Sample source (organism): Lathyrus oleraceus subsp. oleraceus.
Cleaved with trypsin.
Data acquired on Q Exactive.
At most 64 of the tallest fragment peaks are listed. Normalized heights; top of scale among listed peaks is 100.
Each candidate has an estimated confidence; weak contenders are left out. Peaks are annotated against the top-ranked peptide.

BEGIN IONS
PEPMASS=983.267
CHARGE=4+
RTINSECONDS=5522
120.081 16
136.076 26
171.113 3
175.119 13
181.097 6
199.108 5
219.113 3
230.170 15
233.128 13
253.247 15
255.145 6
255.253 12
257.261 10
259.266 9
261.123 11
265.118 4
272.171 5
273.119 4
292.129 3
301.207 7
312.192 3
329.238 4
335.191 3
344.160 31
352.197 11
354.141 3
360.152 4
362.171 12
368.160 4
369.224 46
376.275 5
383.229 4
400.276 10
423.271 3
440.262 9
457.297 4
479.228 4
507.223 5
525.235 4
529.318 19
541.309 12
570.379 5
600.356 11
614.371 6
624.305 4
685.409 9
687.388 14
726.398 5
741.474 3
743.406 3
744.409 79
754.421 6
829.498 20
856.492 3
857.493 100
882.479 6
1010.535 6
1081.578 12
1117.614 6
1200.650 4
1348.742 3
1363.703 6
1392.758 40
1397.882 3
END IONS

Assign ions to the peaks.
y1+ 175.119
y2+ 272.171
y3+ 369.224
y4+ 440.262
y5+ 541.309
y7+ 754.421
y8+ 882.479
y9+ 1010.535
y10+ 1081.578
y13+ 1392.758
b1+ 301.207
b2+ 400.276
b3+ 529.318
b4+ 600.356
b5+ 687.388
b6+ 744.409
b7+ 857.493
b9+ 1117.614
y2-NH3+ 255.145
y3-NH3+ 352.197
b6-H2O+ 726.398
b10-H2O+ 1200.650
b11-H2O+ 1363.703
a7+ 829.498
internal-GI 171.113
internal-PT-H2O 181.097
internal-PT 199.108
internal-AF 219.113
internal-PY-CO 233.128
internal-PY 261.123
internal-YT 265.118
internal-SNA 273.119
internal-AGY 292.129
internal-LPT 312.192
internal-PYT-H2O 344.160
internal-SSNA 360.152
internal-PYT 362.171
internal-GYF 368.160
internal-PTLA 383.229
internal-PYTY 525.235
internal-PYTYV 624.305
immonium F 120.081
immonium Y 136.076
cleaved tag 230.170

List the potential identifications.
(+229.16)-AVEASGIPYTYVSSNAFAGYFLPTLAQQNVTAPPR
P(correct): 99%
Close rivals: none in contention